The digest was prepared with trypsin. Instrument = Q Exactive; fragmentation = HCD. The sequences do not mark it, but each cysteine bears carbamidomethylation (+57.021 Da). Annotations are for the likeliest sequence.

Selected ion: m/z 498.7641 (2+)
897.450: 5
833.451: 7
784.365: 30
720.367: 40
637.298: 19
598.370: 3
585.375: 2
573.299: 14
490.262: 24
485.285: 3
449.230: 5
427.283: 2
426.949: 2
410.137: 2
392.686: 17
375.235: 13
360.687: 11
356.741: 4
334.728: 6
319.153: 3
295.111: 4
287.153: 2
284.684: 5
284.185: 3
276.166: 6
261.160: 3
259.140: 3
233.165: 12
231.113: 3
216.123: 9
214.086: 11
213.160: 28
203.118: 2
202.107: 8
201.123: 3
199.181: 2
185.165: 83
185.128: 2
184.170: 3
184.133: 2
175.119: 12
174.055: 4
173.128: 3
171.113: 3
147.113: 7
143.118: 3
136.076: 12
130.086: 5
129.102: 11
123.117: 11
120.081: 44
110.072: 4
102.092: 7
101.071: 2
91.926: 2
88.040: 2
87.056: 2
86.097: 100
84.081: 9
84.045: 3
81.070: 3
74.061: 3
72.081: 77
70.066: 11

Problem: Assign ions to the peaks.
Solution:
* 175.119 = y1
* 276.166 = y2
* 375.235 = y3
* 490.262 = y4
* 637.298 = y5
* 319.153 = y5++
* 784.365 = y6
* 392.686 = y6++
* 897.450 = y7
* 449.230 = y7++
* 213.160 = b2
* 259.140 = y2-NH3
* 573.299 = y5-CH4SO
* 287.153 = y5-CH4SO++
* 720.367 = y6-CH4SO
* 360.687 = y6-CH4SO++
* 833.451 = y7-CH4SO
* 185.165 = a2
* 173.128 = VT-CO internal
* 201.123 = VT internal
* 233.165 = LF-CO internal
* 261.160 = LF internal
* 295.111 = FM[Oxidation] internal
* 410.137 = FM[Oxidation]D internal
* 72.081 = V immonium
* 74.061 = T immonium
* 86.097 = L/I immonium
* 88.040 = D immonium
* 120.081 = F immonium

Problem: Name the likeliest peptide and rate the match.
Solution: VLFM[Oxidation]DVTR
Conf.: 0.99

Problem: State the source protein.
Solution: RNA 2',3'-cyclic phosphodiesterase (COPRO5265_0820, B5Y8R2, Coprothermobacter proteolyticus), residues 84 to 91.

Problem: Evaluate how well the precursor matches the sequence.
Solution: Referenced to the computed m/z of 498.7628, the error is +2.7 ppm.